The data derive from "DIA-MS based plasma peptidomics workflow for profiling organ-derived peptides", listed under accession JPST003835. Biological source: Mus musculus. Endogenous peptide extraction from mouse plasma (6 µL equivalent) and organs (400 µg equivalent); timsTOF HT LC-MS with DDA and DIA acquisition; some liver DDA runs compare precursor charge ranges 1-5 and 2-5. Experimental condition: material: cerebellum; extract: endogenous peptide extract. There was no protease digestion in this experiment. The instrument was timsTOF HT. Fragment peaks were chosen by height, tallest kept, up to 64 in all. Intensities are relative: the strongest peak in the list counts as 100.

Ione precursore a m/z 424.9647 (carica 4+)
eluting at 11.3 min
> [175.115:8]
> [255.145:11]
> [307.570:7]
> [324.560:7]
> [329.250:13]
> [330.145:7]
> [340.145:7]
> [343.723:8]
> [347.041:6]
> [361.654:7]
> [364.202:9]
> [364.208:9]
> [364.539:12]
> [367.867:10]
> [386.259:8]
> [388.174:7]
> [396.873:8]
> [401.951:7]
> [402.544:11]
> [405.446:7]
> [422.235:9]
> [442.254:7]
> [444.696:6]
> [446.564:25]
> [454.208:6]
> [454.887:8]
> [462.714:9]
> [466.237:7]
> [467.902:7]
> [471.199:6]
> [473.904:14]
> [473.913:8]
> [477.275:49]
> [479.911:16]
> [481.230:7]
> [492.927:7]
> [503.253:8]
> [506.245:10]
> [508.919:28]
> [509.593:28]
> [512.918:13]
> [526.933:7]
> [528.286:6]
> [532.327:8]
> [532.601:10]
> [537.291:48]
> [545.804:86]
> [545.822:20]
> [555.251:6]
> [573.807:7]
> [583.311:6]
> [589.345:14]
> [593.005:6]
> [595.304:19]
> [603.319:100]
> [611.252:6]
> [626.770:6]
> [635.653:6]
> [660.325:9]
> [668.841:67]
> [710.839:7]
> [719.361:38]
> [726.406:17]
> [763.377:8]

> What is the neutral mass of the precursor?
1695.830 Da, which is the difference m/z − 1.00728 multiplied by 4.

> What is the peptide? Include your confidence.
TASTMDHARHGFLPR (almost certain)

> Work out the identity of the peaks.
- y2-NH3, 255.15
- y9 3+, 364.21
- y10 3+, 402.54
- y8 2+, 477.28
- y12 3+, 479.91
- y13 3+, 508.92
- y4, 532.33
- y14 3+, 532.60
- y9-NH3 2+, 537.29
- y9 2+, 545.80
- y5, 589.35
- y10 2+, 603.32
- y11-NH3 2+, 660.33
- y11 2+, 668.84
- y12-NH3 2+, 710.84
- y12 2+, 719.36
- y6, 726.41